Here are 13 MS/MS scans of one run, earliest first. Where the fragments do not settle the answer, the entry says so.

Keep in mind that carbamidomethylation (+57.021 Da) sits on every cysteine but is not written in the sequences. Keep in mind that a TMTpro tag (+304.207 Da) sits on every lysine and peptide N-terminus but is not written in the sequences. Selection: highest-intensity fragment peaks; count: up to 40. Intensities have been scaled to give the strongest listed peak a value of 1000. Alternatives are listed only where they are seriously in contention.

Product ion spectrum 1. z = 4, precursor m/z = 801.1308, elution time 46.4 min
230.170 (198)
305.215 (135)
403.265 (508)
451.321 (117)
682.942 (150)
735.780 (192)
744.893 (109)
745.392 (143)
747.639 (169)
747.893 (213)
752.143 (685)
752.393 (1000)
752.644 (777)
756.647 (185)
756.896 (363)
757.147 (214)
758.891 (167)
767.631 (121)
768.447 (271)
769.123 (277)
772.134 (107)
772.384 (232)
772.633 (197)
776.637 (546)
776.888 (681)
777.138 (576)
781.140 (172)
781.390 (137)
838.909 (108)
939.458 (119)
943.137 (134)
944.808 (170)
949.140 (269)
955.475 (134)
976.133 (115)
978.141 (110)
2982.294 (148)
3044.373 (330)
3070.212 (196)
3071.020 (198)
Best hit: KSYESS(+79.97)EDCPEAASS(+79.97)PTRK
Probability correct: 15%
Alternatives: KSYES(+79.97)SEDCPEAASS(+79.97)PTRK - 15%; KS(+79.97)YESSEDCPEAASS(+79.97)PTRK - 15%
Fragment annotation (top candidate):
mz,ion
451.321,y1
403.265,y4 2+
955.475,y5-NH3
745.392,y11-H3PO4 2+
758.891,b8-H3PO4 2+
838.909,b9-H3PO4 2+
776.637,precursor-H3PO4 4+
305.215,tag ion
776.888,precursor-H3PO4 4+ 13C
777.138,precursor-H3PO4 4+ 13C2

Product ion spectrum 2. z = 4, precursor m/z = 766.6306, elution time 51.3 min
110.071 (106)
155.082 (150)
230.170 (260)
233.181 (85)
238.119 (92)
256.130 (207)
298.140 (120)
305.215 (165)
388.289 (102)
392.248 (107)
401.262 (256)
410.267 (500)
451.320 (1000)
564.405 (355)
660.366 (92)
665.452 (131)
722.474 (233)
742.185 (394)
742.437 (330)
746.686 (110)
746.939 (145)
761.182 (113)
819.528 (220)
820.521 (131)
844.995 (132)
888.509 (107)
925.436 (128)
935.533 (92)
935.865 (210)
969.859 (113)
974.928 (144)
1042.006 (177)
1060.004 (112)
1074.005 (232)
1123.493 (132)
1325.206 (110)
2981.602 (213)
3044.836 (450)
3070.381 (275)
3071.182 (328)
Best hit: TGS(+79.97)QEGTSM(+15.99)EGSRPAAPAEPGTLK
Probability correct: 35%
Alternatives: T(+79.97)GSQEGTSM(+15.99)EGSRPAAPAEPGTLK - 30%; TGSQEGTS(+79.97)M(+15.99)EGSRPAAPAEPGTLK - 10%; TGSQEGT(+79.97)SM(+15.99)EGSRPAAPAEPGTLK - 10%
Fragment annotation (top candidate):
mz,ion
451.320,y1
564.405,y2
665.452,y3
722.474,y4
819.528,y5
410.267,y5 2+
401.262,y5-H2O 2+
660.366,b4-H3PO4
925.436,b16-H3PO4 2+
1074.005,b19-H3PO4 2+
238.119,internal PGT-H2O
256.130,internal PGT
298.140,internal PAE
305.215,tag ion

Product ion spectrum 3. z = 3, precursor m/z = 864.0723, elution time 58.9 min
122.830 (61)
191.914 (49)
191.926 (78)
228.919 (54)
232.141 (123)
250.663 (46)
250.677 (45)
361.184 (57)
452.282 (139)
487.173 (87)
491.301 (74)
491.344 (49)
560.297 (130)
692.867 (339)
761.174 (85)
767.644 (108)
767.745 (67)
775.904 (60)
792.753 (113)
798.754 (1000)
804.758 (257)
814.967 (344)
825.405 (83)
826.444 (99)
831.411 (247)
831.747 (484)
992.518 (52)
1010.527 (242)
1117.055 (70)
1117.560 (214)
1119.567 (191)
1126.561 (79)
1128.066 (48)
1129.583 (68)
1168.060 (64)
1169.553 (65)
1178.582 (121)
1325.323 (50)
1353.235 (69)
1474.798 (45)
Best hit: SGGGSGGGAARPVS(+79.97)PSPSVLS(+79.97)EGR
Probability correct: 25%
Alternatives: SGGGSGGGAARPVS(+79.97)PSPS(+79.97)VLSEGR - 20%; SGGGSGGGAARPVS(+79.97)PS(+79.97)PSVLSEGR - 10%
Fragment annotation (top candidate):
mz,ion
232.141,y2
361.184,y3
1119.567,b11
560.297,b11 2+
826.444,y8-H3PO4
1010.527,y10-H3PO4
692.867,b14-H3PO4 2+
831.411,precursor-H3PO4 3+
831.747,precursor-H3PO4 3+ 13C

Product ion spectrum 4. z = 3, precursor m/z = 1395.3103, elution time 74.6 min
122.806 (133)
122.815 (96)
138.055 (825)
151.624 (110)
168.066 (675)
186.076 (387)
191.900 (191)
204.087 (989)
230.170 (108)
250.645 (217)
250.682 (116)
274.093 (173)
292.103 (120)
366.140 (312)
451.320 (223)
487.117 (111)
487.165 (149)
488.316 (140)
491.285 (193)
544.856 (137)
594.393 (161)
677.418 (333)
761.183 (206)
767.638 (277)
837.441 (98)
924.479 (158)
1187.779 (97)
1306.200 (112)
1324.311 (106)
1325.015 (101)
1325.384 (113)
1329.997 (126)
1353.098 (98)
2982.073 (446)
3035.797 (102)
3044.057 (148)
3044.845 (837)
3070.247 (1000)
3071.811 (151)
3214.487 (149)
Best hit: KTHIVFAS(+79.97)DNESETEETS(+79.97)TQEQSCPEK
Probability correct: 10%
Alternatives: KTHIVFAS(+79.97)DNES(+79.97)ETEETSTQEQSCPEK - 10%; KTHIVFASDNES(+79.97)ETEETS(+79.97)TQEQSCPEK - 10%; KTHIVFAS(+79.97)DNESETEETST(+79.97)QEQSCPEK - 5%
Fragment annotation (top candidate):
mz,ion
451.320,y1
677.418,y3
837.441,y4
924.479,y5
488.316,b3 2+
544.856,b4 2+
1187.779,b5
594.393,b5 2+

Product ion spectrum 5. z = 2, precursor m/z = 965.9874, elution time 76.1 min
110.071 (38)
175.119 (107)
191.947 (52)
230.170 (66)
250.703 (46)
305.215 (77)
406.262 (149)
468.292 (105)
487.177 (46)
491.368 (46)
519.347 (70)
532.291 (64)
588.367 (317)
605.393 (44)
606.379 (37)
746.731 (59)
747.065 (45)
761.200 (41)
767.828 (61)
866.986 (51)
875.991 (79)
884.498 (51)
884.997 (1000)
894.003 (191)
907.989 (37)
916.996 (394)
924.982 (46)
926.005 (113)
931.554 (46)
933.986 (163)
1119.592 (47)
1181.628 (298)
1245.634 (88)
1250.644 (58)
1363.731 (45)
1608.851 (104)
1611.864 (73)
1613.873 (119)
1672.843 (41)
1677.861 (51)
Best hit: TIS(+79.97)PSTSNNIPLM(+15.99)R
Probability correct: 80%
Fragment annotation:
mz,ion
175.119,y1
532.291,y4
1245.634,y11
406.262,b1
519.347,b2
468.292,y4-CH4SO
1181.628,y11-CH4SO
588.367,b3-H3PO4
916.996,precursor-H3PO4 2+
933.986,precursor-CH4SO 2+
305.215,tag ion

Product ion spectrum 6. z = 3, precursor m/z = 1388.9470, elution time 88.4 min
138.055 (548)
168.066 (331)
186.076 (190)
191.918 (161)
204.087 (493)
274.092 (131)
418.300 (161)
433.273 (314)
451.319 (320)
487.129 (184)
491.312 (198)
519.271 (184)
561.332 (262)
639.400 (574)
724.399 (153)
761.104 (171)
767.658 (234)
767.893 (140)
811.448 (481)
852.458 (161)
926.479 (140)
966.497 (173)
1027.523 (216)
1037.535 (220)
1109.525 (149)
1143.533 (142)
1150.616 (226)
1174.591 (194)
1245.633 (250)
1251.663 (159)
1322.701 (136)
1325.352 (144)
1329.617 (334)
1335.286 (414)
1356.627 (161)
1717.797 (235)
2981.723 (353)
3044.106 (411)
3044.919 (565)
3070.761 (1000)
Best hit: QQYQNALTACHM(+15.99)DSSPQS(+79.97)PDMEAFTDGDSTK
Probability correct: 50%
Alternatives: QQYQNALTACHM(+15.99)DSS(+79.97)PQSPDMEAFTDGDSTK - 40%; QQYQNALTACHM(+15.99)DS(+79.97)SPQSPDMEAFTDGDSTK - 10%
From protein: Metal transporter CNNM1 (Cnnm1, Q0GA42) | Position in protein: 784-814 | Organism: Mus musculus
Fragment annotation (top candidate):
mz,ion
451.319,y1
639.400,y3
811.448,y5
926.479,y6
1027.523,y7
1174.591,y8
1245.633,y9
1717.797,y13
433.273,b1
561.332,b2
724.399,b3
852.458,b4
966.497,b5
1037.535,b6
1150.616,b7
1251.663,b8
1322.701,b9

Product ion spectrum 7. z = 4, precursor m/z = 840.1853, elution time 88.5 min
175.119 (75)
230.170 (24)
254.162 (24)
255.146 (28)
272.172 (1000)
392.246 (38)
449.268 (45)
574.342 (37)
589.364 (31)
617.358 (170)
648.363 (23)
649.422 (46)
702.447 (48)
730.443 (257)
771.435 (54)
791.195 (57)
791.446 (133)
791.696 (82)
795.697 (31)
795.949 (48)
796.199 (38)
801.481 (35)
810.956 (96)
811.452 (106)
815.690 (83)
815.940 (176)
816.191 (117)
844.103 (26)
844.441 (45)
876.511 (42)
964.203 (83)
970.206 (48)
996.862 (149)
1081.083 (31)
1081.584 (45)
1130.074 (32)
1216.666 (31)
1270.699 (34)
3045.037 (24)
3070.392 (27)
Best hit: SGPALPPEGTLARS(+79.97)PS(+79.97)IDSIQKDPR
Probability correct: 80%
Alternatives: SGPALPPEGTLARS(+79.97)PSIDS(+79.97)IQKDPR - 5%
From protein: Catenin delta-2 (Ctnnd2, O35927) | Position in protein: 516-540 | Organism: Mus musculus
Fragment annotation (top candidate):
mz,ion
175.119,y1
272.172,y2
574.342,y7 2+
392.246,b1
449.268,b2
617.358,b4
730.443,b5
254.162,y2-H2O
255.146,y2-NH3
771.435,y11-H3PO4 2+
810.956,b14-H3PO4 2+
589.364,a4
702.447,a5
815.690,precursor-H3PO4 4+
811.452,b14-H3PO4 2+ 13C
815.940,precursor-H3PO4 4+ 13C
816.191,precursor-H3PO4 4+ 13C2

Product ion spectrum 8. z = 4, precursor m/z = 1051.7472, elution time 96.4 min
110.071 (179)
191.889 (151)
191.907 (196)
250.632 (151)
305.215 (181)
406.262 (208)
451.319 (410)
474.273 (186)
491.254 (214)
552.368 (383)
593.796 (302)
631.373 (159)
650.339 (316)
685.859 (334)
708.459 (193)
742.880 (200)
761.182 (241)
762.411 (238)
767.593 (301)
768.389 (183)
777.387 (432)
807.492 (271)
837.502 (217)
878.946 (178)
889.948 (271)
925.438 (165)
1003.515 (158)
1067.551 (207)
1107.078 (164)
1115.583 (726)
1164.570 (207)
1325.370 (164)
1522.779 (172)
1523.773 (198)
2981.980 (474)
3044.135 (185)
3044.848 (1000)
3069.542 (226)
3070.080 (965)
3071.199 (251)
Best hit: TPQMHGTELANS(+79.97)PQPPPLS(+79.97)PHPCDVVDEGVTK
Probability correct: 90%
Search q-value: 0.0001 | From protein: Mediator of RNA polymerase II transcription subunit 13 (Med13, Q5SWW4) | Position in protein: 519-550 | Organism: Mus musculus
Fragment annotation:
mz,ion
451.319,y1
552.368,y2
708.459,y4
837.502,y5
1522.779,y11
878.946,y13 2+
1164.570,y18 2+
406.262,b1
631.373,b3
762.411,b4
593.796,b8 2+
650.339,b9 2+
685.859,b10 2+
742.880,b11 2+
1115.583,y18-H3PO4 2+
777.387,b12-H3PO4 2+
889.948,b14-H3PO4 2+
110.071,imm. H
305.215,tag ion
1523.773,y11 13C

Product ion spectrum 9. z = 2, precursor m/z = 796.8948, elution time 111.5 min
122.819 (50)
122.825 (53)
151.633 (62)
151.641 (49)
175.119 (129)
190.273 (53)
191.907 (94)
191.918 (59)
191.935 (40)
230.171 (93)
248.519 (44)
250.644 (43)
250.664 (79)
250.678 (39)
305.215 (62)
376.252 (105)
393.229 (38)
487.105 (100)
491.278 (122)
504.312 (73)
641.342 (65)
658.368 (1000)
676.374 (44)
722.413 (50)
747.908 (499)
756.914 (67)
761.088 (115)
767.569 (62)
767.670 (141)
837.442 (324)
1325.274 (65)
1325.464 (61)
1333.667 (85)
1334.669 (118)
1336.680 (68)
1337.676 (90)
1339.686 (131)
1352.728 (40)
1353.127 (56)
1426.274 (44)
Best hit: AGAAFDPVS(+79.97)FAR
Probability correct: 99%
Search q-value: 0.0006 | From protein: Synaptogyrin-3 (Syngr3, Q8R191) | Position in protein: 11-22 | Organism: Mus musculus
Fragment annotation:
mz,ion
175.119,y1
393.229,y3
376.252,b1
504.312,b3
722.413,b5
837.442,b6
658.368,y6-H3PO4
747.908,precursor-H3PO4 2+
305.215,tag ion

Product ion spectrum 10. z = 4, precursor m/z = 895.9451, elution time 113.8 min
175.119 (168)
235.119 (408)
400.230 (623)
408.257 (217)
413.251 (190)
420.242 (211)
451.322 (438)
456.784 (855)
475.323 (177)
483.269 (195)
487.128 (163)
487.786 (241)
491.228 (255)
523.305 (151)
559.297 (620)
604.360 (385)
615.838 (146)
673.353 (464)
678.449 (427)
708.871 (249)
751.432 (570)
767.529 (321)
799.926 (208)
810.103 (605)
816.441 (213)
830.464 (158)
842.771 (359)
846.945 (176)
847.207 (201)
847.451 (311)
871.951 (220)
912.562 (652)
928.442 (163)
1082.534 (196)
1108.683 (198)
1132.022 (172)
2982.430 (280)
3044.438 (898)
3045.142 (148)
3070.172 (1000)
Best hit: DGNKS(+79.97)QDS(+79.97)GIAEMEELPVPHNIK
Probability correct: 90%
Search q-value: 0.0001 | From protein: Phytanoyl-CoA hydroxylase-interacting protein-like (Phyhipl, Q8BGT8) | Position in protein: 34-56 | Organism: Mus musculus
Fragment annotation:
mz,ion
451.322,y1
678.449,y3
408.257,y4 2+
912.562,y5
456.784,y5 2+
1108.683,y7
420.242,b1

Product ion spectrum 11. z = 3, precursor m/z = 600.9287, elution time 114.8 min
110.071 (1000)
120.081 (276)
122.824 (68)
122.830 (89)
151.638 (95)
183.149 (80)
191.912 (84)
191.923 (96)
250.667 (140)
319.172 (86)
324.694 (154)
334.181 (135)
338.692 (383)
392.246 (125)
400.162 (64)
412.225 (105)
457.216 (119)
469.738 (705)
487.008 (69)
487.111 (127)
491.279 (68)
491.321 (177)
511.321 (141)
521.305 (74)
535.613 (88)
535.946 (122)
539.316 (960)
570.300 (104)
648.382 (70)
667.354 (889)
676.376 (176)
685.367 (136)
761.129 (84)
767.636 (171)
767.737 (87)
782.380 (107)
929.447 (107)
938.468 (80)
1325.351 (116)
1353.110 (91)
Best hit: SFHFDPLS(+79.97)S(+79.97)GSR
Probability correct: 90%
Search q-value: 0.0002 | From protein: Palmitoyltransferase ZDHHC5 (Zdhhc5, Q8VDZ4) | Position in protein: 415-426 | Organism: Mus musculus
Fragment annotation:
mz,ion
319.172,y3
392.246,b1
539.316,b2
676.376,b3
338.692,b3 2+
412.225,b4 2+
938.468,b5
469.738,b5 2+
521.305,b2-H2O
511.321,a2
648.382,a3
400.162,internal HFD
110.071,imm. H
120.081,imm. F

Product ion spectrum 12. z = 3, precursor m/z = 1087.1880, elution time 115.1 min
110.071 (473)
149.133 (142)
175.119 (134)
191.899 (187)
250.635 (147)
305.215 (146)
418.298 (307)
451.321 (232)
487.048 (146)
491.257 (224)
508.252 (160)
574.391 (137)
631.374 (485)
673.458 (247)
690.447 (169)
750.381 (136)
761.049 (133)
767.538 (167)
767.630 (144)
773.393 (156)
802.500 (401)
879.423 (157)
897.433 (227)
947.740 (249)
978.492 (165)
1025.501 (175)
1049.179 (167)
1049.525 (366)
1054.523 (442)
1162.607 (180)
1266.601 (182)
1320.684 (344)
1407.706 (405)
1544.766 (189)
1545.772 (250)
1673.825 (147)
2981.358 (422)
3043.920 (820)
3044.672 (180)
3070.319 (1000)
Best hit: ISGS(+79.97)PAQSSCQVEHSSALAVEELGFER
Probability correct: 90%
Alternatives: IS(+79.97)GSPAQSSCQVEHSSALAVEELGFER - 10%
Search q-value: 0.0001 | From protein: Ubiquitin carboxyl-terminal hydrolase MINDY-3 (Mindy3, Q9CV28) | Position in protein: 121-147 | Organism: Mus musculus
Fragment annotation (top candidate):
mz,ion
175.119,y1
508.252,y4
750.381,y6
879.423,y7
978.492,y8
1049.525,y9
1162.607,y10
1320.684,y12
1407.706,y13
1544.766,y14
1673.825,y15
418.298,b1
897.433,b6
1025.501,b7
631.374,b4-H3PO4
1054.523,precursor-H3PO4 3+
110.071,imm. H
305.215,tag ion
1545.772,y14 13C

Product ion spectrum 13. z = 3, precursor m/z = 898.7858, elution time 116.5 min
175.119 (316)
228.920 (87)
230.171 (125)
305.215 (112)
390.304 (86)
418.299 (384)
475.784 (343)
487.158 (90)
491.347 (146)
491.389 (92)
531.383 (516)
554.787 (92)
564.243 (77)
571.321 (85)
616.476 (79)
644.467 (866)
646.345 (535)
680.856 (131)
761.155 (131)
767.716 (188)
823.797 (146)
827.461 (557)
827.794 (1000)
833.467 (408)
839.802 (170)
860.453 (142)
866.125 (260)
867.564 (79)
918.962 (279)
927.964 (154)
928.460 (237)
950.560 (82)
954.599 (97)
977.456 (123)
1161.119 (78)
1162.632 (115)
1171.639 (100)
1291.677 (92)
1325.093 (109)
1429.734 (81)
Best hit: LLLPGSS(+79.97)PSS(+79.97)PEDEVKDR
Probability correct: 40%
Alternatives: LLLPGS(+79.97)SPSS(+79.97)PEDEVKDR - 35%; LLLPGSSPS(+79.97)S(+79.97)PEDEVKDR - 10%
From protein: Protein furry homolog (Fry, E9Q8I9) | Position in protein: 1374-1391 | Organism: Mus musculus
Fragment annotation (top candidate):
mz,ion
175.119,y1
950.560,y5
475.784,y5 2+
1291.677,y8
646.345,y8 2+
418.299,b1
531.383,b2
644.467,b3
680.856,y9-H3PO4 2+
867.564,b6-H2O
954.599,b7-H3PO4
390.304,a1
616.476,a3
866.125,precursor-H3PO4 3+
305.215,tag ion

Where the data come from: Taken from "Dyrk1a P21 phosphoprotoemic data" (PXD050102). This sample is of Mus musculus origin. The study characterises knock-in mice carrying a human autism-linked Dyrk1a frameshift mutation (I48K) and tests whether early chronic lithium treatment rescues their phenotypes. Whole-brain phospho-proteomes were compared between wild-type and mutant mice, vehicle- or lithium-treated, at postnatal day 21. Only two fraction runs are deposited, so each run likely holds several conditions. Experimental condition: material: whole brain; time: postnatal day 21; extract: phosphopeptide immunoaffinity enrichment. Proteolysis: trypsin. Data were collected with HCD fragmentation on Orbitrap Fusion.